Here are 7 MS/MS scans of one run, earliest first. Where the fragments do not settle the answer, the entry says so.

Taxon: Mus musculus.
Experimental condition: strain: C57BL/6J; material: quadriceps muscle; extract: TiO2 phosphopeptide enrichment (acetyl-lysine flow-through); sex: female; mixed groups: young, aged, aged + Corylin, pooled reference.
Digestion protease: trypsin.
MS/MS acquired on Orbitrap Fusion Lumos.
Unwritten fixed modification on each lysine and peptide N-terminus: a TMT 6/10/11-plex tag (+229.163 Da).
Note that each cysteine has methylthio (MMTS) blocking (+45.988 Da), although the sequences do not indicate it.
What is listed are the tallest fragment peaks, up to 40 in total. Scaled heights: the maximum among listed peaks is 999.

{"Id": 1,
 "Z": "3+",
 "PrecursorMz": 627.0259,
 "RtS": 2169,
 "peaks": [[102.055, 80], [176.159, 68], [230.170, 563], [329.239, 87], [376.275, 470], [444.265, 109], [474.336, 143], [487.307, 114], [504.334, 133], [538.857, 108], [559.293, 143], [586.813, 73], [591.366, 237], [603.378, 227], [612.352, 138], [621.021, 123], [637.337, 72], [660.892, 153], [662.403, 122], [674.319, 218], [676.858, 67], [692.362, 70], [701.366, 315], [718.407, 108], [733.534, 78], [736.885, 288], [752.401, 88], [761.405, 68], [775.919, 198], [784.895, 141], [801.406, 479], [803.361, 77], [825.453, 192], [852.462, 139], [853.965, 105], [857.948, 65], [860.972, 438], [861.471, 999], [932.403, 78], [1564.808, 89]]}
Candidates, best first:
* VDDN[Deamidated]EETIKK: 99%
Explained intensity: 41%
Species: Mus musculus
Order taken from the database: T7-I8
Peak annotations:
230.170	whole tag
376.275	y1
603.378	y6++
674.319	b4
775.919	y9++
660.892	y7++
559.293	b3
474.336	y4++
621.021	p-H2O+++
444.265	b2
538.857	y5++
718.407	y8++
752.401	b9++
329.239	b1
102.055	immonium E
733.534	y2
932.403	b6
803.361	b5

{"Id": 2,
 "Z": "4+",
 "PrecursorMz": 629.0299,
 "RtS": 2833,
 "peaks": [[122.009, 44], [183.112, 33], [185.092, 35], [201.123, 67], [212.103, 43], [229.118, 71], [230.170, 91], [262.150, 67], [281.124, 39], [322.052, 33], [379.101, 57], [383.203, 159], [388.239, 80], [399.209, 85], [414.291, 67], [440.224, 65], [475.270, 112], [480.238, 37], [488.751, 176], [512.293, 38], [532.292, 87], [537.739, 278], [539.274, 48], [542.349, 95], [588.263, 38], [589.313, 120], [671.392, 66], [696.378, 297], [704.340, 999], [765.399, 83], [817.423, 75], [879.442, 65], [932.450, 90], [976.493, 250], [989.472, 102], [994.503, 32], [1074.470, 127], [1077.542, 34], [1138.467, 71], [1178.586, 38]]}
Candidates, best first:
* SASGGDLN[Deamidated]GCVTTPNS[Phospho]PSLHSR: 90%
Explained intensity: 91%
Species: Mus musculus
Order taken from the database: S1-A2, V11-T12, P14-S16, P17-S18, S21-R22
Peak annotations:
704.340	b6
696.378	y6
537.739	y9++
976.493	y9-H3PO4
488.751	y9-H3PO4++
383.203	y7-H3PO4++
1074.470	y9
589.313	b5
475.270	b3
989.472	b9
230.170	whole tag
932.450	b8
532.292	b4
399.209	y3
765.399	y7-H3PO4
388.239	b2
817.423	b7
229.118	internal DL
1138.467	b10
201.123	internal VT
262.150	y2
440.224	y8-H3PO4++
879.442	y8-H3PO4
379.101	internal PNS[Phospho]
539.274	y10-H3PO4++
212.103	internal PN
588.263	y10++
1178.586	y11-H3PO4
512.293	y4
185.092	internal PS
1077.542	y10-H3PO4
183.112	internal VT-H2O
322.052	internal N[Deamidated]GC

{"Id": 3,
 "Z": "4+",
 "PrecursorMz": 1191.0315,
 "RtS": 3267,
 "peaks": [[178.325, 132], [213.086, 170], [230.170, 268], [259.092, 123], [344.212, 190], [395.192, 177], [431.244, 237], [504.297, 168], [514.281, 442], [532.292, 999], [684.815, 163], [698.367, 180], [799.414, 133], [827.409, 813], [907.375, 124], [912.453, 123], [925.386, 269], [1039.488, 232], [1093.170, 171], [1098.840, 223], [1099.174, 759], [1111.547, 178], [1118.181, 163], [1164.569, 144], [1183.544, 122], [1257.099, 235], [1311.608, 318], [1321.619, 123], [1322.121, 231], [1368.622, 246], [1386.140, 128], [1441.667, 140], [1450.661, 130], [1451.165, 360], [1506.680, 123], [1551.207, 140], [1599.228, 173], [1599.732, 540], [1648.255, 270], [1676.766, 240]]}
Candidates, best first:
* NSTPS[Phospho]EPDSGQGPPAEEEEGEEEAAKEEAEAQGVRDHESL via the M+1 peak: 70%
* NST[Phospho]PSEPDSGQGPPAEEEEGEEEAAKEEAEAQGVRDHESL via the M+1 peak: 20%
Species: Mus musculus
Peak annotations for the leading candidate:
532.292	b3
827.409	b6-H3PO4
1099.174	y28+++ isotope
1599.732	y27++ isotope
514.281	b3-H2O
1451.165	y24++ isotope
925.386	b6
230.170	whole tag
1368.622	b12-H3PO4
431.244	b2
1257.099	y21++
1039.488	b8-H3PO4
1322.121	y22++ isotope
1098.840	y28+++
344.212	b1
698.367	b5-H3PO4
1111.547	y10
395.192	internal PPAE
1599.228	y27++
213.086	internal PD
504.297	a3
1441.667	y24-H2O++
1450.661	y24++
1386.140	y23++
907.375	b6-H2O
1321.619	y22++
912.453	y8
1506.680	y25-NH3++
259.092	internal EE
1183.544	b10-H3PO4

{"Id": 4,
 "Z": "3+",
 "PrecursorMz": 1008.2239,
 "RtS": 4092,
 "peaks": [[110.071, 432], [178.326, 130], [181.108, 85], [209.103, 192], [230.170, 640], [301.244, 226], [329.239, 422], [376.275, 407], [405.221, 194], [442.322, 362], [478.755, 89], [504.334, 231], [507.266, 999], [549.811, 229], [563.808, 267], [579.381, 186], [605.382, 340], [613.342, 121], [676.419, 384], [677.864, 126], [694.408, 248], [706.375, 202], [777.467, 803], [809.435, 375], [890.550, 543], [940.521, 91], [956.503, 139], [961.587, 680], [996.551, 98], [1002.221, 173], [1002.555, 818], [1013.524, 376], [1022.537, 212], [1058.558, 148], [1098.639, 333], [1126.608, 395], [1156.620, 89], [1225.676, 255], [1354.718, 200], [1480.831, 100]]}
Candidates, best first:
* LVHN[Deamidated]AAGHLNGPART[Phospho]IGAALIGYLGVR via the M+1 peak: 50%
* LVHNAAGHLNGPART[Phospho]IGAALIGYLGVR via the M+2 peak: 40%
Species: Mus musculus
Peak annotations for the leading candidate:
507.266	b8-NH3++
1002.555	p-NH3+++ isotope
777.467	y7
961.587	y9
230.170	whole tag
890.550	y8
110.071	immonium H
1126.608	b9-NH3
1013.524	b8-NH3
442.322	b2
563.808	b9-NH3++
694.408	b4
1022.537	b18-NH3++
706.375	b12++
579.381	b3
1002.221	p-NH3+++
996.551	y19++

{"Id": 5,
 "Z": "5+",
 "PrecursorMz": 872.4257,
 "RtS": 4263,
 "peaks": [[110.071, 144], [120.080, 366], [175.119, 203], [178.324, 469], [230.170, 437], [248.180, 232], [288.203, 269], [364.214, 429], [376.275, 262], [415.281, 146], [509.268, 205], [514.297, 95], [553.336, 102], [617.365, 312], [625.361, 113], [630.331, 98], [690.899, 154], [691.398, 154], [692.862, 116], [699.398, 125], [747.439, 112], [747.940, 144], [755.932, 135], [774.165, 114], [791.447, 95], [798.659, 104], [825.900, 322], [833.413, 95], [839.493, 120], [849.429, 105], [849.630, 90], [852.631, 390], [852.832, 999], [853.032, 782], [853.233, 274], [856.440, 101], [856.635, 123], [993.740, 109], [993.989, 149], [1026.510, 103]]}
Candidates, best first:
* SGFARPGDLEFEDFSQVINRVPS[Phospho]DSSLGTPDGRPELR via the M+1 peak: 50%
* SGFARPGDLEFEDFSQVIN[Deamidated]RVPS[Phospho]DSSLGTPDGRPELR: 10%
* SGFARPGDLEFEDFS[Phospho]QVINRVPSDSSLGTPDGRPELR via the M+1 peak: 10%
* SGFARPGDLEFEDFSQVINRVPSDSSLGT[Phospho]PDGRPELR via the M+1 peak: 5%
Peak annotations for the leading candidate:
852.832	p-H3PO4^5 isotope
853.032	p-H3PO4^5 2nd isotope
230.170	whole tag
364.214	y6++
852.631	p-H3PO4^5
120.080	immonium F
825.900	b13++
853.233	p-H3PO4^5 3rd isotope
288.203	y2
509.268	b8++
175.119	y1
692.862	y13++
630.331	b10++
833.413	y16-H3PO4++
514.297	y4

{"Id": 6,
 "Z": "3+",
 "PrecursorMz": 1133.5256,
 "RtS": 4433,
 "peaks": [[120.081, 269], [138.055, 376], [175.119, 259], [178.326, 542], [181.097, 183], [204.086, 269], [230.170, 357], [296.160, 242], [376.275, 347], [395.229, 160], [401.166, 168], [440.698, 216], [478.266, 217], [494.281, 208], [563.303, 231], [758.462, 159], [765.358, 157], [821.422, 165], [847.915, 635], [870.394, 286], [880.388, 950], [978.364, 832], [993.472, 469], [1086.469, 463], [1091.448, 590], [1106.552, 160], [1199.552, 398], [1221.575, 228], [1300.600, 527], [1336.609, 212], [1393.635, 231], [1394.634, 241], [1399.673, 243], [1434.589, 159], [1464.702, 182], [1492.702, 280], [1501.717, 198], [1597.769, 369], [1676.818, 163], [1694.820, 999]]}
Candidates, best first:
* TYS[Phospho]SDDILDDGVLPPTVTLSETSYQSER via the M+1 peak: 70%
* TYSS[Phospho]DDILDDGVLPPTVTLSETSYQSER via the M+1 peak: 25%
Species: Mus musculus
Peak annotations for the leading candidate:
1694.820	y15
880.388	b6-H3PO4
978.364	b6
847.915	y15++
1091.448	b7
1300.600	y11
993.472	b7-H3PO4
1086.469	y9
1199.552	y10
1597.769	y14
230.170	whole tag
870.394	y7
1492.702	b12-H3PO4
175.119	y1
1399.673	y12
296.160	internal PPT
1394.634	b11-H3PO4 isotope
563.303	b3-H3PO4
1393.635	b11-H3PO4
1221.575	b9-H3PO4
1336.609	b10-H3PO4
494.281	b2
401.166	internal LDDG
1676.818	y15-H2O
1106.552	b8-H3PO4
395.229	internal PPTV
1434.589	b10
765.358	b5-H3PO4

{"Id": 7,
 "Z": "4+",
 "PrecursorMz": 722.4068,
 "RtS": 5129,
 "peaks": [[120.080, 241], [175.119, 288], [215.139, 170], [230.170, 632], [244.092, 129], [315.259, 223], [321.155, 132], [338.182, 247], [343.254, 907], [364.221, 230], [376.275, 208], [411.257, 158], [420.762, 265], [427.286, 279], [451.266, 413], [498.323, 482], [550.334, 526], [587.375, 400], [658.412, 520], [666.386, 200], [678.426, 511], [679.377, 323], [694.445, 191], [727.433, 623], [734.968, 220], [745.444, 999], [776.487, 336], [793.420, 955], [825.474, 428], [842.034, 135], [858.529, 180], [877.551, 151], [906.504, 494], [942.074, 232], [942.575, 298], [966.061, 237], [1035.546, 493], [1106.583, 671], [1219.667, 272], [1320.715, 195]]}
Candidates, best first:
* IPFASIAS[Phospho]KLTLAELNQ[Deamidated]VLYR: 85%
* IPFASIAS[Phospho]KLTLAELN[Deamidated]QVLYR: 5%
Explained intensity: 84%
Species: Mus musculus
Order taken from the database: P2-F3, A7-L10
Peak annotations for the leading candidate:
745.444	b5
793.420	y6
343.254	b1
1106.583	y9
230.170	whole tag
727.433	b5-H2O
550.334	y4
658.412	b4
678.426	b9-H3PO4++
906.504	y7
1035.546	y8
825.474	b11-H2O++
451.266	y3
587.375	b3
679.377	y5
942.575	b14-H3PO4++ isotope
175.119	y1
1219.667	y10
338.182	y2
120.080	immonium F
966.061	y15-H3PO4++
942.074	b14-H3PO4++
315.259	a1
734.968	b10-H3PO4++
1320.715	y11
858.529	b6
215.139	internal LT
877.551	b13-H3PO4++
842.034	b12-H3PO4++
321.155	y2-NH3
244.092	internal NQ[Deamidated]